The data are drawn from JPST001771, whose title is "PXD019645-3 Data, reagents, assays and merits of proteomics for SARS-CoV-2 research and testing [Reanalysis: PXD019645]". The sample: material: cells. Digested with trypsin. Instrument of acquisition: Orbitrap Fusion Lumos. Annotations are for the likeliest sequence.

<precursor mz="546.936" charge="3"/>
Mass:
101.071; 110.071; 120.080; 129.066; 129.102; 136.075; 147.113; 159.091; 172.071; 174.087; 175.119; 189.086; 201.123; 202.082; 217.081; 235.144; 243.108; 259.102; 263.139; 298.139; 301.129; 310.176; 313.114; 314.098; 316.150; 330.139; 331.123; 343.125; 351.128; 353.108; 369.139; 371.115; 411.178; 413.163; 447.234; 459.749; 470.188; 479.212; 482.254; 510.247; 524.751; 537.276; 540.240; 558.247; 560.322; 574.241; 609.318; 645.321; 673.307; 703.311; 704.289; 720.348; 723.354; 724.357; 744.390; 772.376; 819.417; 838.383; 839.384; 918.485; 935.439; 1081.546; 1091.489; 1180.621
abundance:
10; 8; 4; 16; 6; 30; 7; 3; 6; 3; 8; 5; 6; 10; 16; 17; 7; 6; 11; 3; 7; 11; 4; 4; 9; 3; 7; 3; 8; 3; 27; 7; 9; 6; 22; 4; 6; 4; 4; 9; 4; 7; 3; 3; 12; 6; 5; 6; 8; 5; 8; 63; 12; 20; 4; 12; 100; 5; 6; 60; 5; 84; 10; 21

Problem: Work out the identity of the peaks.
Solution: 101.07 a2+, 110.07 imm(H), 129.07 b2+, 129.10 y1-H2O+, 136.08 imm(Y), 147.11 y1+, 172.07 int. GN, 174.09 int. NS-CO, 189.09 int. SE-CO, 202.08 int. NS, 217.08 int. SE, 235.14 int. VY-CO, 243.11 b3+, 259.10 int. GNS, 263.14 int. VY, 298.14 int. SEV-H2O, 301.13 int. HY, 310.18 y2+, 313.11 b4-NH3+, 316.15 int. SEV, 330.14 b4+, 331.12 int. NSE, 411.18 int. C[+57.0215]LH, 447.23 y3+, 459.75 y7++, 479.21 int. SEVY, 510.25 int. VC[+57.0215]LH, 540.24 b6-H2O+, 558.25 b6+, 560.32 y4+, 574.24 int. C[+57.0215]LHY, 704.29 b7-NH3+, 720.35 y5+, 819.42 y6+, 918.49 y7+, 1081.55 y8+, 1180.62 y9+

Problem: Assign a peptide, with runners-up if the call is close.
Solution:
- AGNSEVYVVC[+57.0215]LHYK [secure, 99%]

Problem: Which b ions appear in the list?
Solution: b2, b3, b4 and b6.

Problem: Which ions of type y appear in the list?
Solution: y1, y2, y3, y4, y5, y6, y7, y8 and y9.

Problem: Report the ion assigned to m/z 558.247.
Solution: The m/z 558.247 peak is b6+, meaning the first 6 residues (AGNSEV), charge 1+.